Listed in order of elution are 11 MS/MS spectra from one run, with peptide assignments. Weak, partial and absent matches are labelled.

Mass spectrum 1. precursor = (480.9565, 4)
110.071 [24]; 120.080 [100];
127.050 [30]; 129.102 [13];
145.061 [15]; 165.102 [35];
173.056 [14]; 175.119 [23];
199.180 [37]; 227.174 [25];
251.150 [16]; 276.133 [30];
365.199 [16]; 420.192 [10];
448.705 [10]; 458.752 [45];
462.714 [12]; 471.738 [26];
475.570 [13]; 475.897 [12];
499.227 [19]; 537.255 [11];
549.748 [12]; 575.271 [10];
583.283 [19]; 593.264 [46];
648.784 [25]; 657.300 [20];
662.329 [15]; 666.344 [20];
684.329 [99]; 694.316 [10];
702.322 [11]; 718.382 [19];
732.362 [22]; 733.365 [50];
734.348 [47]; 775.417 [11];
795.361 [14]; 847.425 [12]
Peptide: GDGGSSFQSTTGHC(+57.02)VHMR (near certain)
Intensity explained: 33%
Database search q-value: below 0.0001
Specificity: one end was not made by the enzyme
Annotated peaks: 110.07 (imm(H)), 120.08 (imm(F)), 145.06 (a2), 173.06 (b2), 175.12 (y1), 420.19 (y6^2+), 448.71 (y7^2+), 499.23 (y8^2+), 549.75 (y9^2+), 593.26 (y10^2+), 648.78 (y11-NH3^2+), 657.30 (y11^2+), 702.32 (y5)

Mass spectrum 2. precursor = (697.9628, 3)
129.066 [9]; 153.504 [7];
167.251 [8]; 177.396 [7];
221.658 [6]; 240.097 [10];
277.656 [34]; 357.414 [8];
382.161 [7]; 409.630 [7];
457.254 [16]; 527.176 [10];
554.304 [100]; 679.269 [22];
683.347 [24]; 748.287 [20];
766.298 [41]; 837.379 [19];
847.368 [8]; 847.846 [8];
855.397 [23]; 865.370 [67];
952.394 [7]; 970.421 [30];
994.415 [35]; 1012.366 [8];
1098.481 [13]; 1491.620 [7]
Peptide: REDYDSVEQDGDEPGPQR (near certain)
Intensity explained: 80%
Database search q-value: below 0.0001
Specificity: one end was not made by the enzyme
Annotated peaks: 277.66 (y5^2+), 457.25 (y4), 554.30 (y5), 679.27 (b5), 683.35 (y6), 748.29 (b6-H2O), 766.30 (b6), 837.38 (y8-H2O), 847.37 (b7-H2O), 855.40 (y8), 865.37 (b7), 970.42 (y9), 994.42 (b8), 1098.48 (y10)

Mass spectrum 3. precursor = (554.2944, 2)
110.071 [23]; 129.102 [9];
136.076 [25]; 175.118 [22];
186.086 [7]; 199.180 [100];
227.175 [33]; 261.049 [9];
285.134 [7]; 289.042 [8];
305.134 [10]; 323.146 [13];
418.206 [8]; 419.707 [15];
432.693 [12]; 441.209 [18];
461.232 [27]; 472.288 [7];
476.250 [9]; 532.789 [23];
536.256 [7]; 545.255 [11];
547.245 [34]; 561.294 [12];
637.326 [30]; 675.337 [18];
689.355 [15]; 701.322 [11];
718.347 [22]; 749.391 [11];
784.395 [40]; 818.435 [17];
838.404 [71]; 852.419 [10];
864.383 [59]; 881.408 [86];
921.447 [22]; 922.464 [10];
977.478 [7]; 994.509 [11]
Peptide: IIYK(+43.01)ENER (very likely)
Intensity explained: 49%
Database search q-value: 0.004
Annotated peaks: 136.08 (imm(Y)), 175.12 (y1), 199.18 (a2), 227.18 (b2), 418.21 (y3), 432.69 (y6-NH3^2+), 441.21 (y6^2+), 547.25 (y4), 701.32 (y5-NH3), 718.35 (y5), 864.38 (y6-NH3), 881.41 (y6), 977.48 (y7-NH3)

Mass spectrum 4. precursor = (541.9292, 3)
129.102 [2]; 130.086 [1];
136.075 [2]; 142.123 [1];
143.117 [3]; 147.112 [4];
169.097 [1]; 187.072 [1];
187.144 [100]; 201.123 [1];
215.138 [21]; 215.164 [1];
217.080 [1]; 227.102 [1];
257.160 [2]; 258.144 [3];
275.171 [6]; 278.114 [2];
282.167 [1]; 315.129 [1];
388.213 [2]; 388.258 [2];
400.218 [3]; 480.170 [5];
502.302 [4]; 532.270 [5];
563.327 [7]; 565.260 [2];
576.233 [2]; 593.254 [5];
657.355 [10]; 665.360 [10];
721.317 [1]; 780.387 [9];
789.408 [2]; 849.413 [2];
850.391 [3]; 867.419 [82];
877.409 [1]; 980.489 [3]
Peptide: none found

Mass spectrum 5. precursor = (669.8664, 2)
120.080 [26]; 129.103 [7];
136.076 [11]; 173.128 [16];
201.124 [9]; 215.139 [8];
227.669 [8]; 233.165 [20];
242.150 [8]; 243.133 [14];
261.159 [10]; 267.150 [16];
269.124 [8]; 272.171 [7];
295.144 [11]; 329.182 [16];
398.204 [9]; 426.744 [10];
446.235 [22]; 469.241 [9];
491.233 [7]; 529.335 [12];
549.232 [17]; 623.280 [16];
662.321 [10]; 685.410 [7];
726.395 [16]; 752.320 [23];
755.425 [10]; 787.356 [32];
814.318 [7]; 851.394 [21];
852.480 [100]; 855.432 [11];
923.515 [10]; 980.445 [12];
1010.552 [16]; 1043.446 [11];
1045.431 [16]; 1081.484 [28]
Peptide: SIQSAPPEPATLK (near certain)
Intensity explained: 36%
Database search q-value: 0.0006
Specificity: one end was not made by the enzyme
Annotated peaks: 129.10 (y1-H2O), 173.13 (a2), 201.12 (b2), 329.18 (b3), 398.20 (b4-H2O), 426.74 (y8^2+), 469.24 (b5-H2O), 529.34 (y5), 755.43 (y7), 852.48 (y8), 923.52 (y9), 1010.55 (y10)

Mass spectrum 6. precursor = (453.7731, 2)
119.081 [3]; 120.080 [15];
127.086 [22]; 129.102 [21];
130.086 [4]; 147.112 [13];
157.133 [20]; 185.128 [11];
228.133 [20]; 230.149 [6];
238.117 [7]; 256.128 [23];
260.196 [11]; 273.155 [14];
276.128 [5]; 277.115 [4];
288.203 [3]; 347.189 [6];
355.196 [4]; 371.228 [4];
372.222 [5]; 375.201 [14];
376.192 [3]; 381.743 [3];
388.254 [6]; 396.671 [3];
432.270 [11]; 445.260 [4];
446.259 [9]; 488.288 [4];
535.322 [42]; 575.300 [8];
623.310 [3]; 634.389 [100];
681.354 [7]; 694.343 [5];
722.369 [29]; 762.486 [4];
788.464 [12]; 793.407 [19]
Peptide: TK(+43.01)VFQLK (likely); or (+43.01)-TKVFQLK (long shot)
The fragments leave the site open.
Annotated peaks for the first candidate: 120.08 (imm(F)), 129.10 (y1-H2O), 130.09 (y1-NH3), 147.11 (y1), 256.13 (b2-NH3), 260.20 (y2), 273.16 (b2), 355.20 (b3-NH3), 371.23 (y3-NH3), 372.22 (b3), 375.20 (int VFQ), 388.25 (y3), 445.26 (precursor-NH3^2+), 488.29 (int VFQL), 535.32 (y4), 634.39 (y5), 788.46 (y6-NH3)

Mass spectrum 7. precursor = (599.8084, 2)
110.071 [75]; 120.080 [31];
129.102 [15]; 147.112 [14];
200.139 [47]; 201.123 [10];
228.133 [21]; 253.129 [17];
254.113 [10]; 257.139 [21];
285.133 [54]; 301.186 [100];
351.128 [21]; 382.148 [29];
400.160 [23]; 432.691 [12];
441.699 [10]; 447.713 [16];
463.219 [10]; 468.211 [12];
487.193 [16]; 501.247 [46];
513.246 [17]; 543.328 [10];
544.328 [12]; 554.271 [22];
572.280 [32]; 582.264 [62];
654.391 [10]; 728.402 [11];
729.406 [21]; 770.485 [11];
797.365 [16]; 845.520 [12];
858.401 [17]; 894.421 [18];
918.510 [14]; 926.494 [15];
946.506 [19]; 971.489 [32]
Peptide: NIIDELPPC(+57.02)K (likely)
Annotated peaks: 129.10 (y1-H2O), 147.11 (y1), 200.14 (a2), 228.13 (b2), 501.25 (y4), 858.40 (y7), 971.49 (y8)

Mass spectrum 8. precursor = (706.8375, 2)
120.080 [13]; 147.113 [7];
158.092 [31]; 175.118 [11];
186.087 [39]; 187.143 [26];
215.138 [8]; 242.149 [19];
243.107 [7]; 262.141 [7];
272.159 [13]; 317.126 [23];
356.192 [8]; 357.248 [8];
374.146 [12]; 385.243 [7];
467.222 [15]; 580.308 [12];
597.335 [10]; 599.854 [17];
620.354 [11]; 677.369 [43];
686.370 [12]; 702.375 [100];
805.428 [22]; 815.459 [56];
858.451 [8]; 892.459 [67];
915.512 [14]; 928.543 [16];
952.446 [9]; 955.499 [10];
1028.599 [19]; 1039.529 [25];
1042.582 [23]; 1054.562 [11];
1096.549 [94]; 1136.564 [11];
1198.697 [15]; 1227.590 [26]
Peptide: NAMGFSQGGQFLR (near certain)
Intensity explained: 48%
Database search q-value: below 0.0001
Specificity: one end was not made by the enzyme
Annotated peaks: 120.08 (imm(F)), 158.09 (a2), 175.12 (y1), 186.09 (b2), 243.11 (int QGG), 317.13 (b3), 374.15 (b4), 620.35 (y5), 677.37 (y6), 805.43 (y7), 892.46 (y8), 1039.53 (y9), 1096.55 (y10), 1227.59 (y11)

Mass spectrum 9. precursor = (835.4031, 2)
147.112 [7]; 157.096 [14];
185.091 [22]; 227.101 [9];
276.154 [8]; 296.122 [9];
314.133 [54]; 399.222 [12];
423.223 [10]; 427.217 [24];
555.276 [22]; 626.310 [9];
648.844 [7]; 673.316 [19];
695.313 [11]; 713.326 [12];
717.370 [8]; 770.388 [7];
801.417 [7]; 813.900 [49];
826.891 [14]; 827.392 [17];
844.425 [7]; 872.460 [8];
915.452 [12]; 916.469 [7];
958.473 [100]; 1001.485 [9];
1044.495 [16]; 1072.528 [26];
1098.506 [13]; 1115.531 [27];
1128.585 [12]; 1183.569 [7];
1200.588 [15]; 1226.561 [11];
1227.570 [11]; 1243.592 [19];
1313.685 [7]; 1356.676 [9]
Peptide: SPELQAEAK(+43.01)SYFEK (very likely)
Intensity explained: 55%
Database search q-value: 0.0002
Annotated peaks: 147.11 (y1), 157.10 (a2), 185.09 (b2), 227.10 (int PE), 276.15 (y2), 296.12 (b3-H2O), 314.13 (b3), 399.22 (a4), 423.22 (y3), 427.22 (b4), 555.28 (b5), 626.31 (b6), 673.32 (y5), 826.89 (precursor-NH3^2+), 827.39 (y6-NH3), 915.45 (y7), 1044.50 (y8), 1098.51 (y9-NH3), 1115.53 (y9), 1226.56 (y10-NH3), 1227.57 (y10-NH3 isotope), 1243.59 (y10), 1356.68 (y11)

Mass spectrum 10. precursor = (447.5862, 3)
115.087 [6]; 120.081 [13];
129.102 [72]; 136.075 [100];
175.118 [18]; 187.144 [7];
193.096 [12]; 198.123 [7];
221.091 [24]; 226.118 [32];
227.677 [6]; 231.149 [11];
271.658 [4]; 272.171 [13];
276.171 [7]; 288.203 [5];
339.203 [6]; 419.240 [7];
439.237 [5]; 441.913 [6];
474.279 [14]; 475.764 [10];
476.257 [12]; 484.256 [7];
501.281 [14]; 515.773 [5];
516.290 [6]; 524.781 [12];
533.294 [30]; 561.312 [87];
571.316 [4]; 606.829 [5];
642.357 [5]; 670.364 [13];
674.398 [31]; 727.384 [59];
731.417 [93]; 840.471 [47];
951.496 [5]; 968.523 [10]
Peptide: KFPQLGAT(-18.01)PFPR (very likely)
Intensity explained: 36%
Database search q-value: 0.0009
Annotated peaks: 120.08 (imm(F)), 175.12 (y1), 272.17 (y2), 276.17 (b2), 339.20 (int PQL), 419.24 (y3), 441.91 (precursor-NH3^3+), 475.76 (y9-H2O^2+), 476.26 (y9-NH3^2+), 484.26 (b4-NH3), 501.28 (b4), 516.29 (y4), 524.78 (y10-NH3^2+), 533.29 (y10^2+), 606.83 (y11^2+), 670.36 (y6), 727.38 (y7), 840.47 (y8), 951.50 (y9-NH3), 968.52 (y9)

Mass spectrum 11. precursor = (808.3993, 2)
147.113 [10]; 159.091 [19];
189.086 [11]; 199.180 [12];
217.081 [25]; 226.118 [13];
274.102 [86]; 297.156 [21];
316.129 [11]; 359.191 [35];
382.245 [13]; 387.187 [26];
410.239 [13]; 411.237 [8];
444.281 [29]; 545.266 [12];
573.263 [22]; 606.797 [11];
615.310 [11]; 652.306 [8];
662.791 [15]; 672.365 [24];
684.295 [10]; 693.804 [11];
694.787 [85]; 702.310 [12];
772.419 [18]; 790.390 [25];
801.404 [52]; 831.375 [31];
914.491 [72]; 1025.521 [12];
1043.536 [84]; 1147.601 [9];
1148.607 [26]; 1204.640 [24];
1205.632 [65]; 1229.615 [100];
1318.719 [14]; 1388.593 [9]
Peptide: SEGLWEIENNPTVK (near certain)
Intensity explained: 60%
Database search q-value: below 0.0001
Specificity: one end was not made by the enzyme
Annotated peaks: 147.11 (y1), 159.09 (imm(W)), 189.09 (a2), 217.08 (b2), 274.10 (b3), 316.13 (int WE), 359.19 (a4), 387.19 (b4), 444.28 (y4), 573.26 (b5), 606.80 (y10-NH3^2+), 615.31 (y10^2+), 672.37 (y6), 684.30 (b6-H2O), 702.31 (b6), 801.40 (y7), 914.49 (y8), 1025.52 (y9-H2O), 1043.54 (y9), 1229.62 (y10)

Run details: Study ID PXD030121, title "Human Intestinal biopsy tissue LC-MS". The biological source of the sample is Homo sapiens. Biopsy ground in liquid nitrogen, TCA/acetone precipitation, urea solubilisation, reduction/alkylation, trypsin digestion; EASY-nLC 1200 nanoflow LC, Orbitrap Exploris 480, label-free. The sample: material: colon biopsy tissue; clinical group: severe ulcerative colitis; treatment: none (no infliximab history). Proteolysis was carried out with trypsin. Spectra from Orbitrap Exploris 480, fragmentation method HCD.